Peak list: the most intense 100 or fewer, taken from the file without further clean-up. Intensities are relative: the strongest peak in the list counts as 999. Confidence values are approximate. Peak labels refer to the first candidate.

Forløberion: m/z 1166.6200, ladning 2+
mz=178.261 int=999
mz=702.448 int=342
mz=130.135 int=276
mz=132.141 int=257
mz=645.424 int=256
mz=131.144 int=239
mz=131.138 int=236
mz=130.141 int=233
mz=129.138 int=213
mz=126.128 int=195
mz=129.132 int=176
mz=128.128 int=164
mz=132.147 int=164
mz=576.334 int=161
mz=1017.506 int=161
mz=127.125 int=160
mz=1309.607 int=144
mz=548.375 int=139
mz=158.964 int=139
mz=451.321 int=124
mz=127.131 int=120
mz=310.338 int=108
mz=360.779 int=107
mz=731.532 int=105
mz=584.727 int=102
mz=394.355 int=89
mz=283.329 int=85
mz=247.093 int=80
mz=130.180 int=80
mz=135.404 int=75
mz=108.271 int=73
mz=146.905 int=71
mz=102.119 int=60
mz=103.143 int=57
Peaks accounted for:
  126.128 tag reporter
  127.125 tag reporter
  127.131 tag reporter
  128.128 tag reporter
  129.132 tag reporter
  129.138 tag reporter
  130.135 tag reporter
  130.141 tag reporter
  131.138 tag reporter
  131.144 tag reporter
  132.141 tag reporter
  132.147 tag reporter
  451.321 y1
  548.375 y2
  576.334 b3
  645.424 y3
  702.448 y4
  1017.506 b6
  1309.607 b8
Top candidate: [TMTpro]-DGVYFMYEALHGPPK[TMTpro]
How sure: 99%
Modified residues: a TMTpro tag on the N-terminus and a TMTpro tag on K15; Elemental formula: C97[13C]14H164N20[15N]4O28S; Monoisotopic mass: 2331.2219 Da; Mass error: +1.5 ppm; Matched intensity: 63%; Cleavages seen: 7 of 14; Protein match: Adenylosuccinate synthetase isozyme 1 (Adss1, P28650); Residues: 234-248; Organism: Mus musculus; Neutral mass: 2331.225 Da; Residues whose order the peaks leave open: D1-V3, Y4-M6, Y7-E8, A9-H11

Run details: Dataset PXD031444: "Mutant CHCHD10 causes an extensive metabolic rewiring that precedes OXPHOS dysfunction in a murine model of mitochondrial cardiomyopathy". Sample organism: Mus musculus. Conditions of this sample: material: heart. Digest: trypsin. How were the spectra acquired? On Orbitrap Fusion Lumos, using HCD.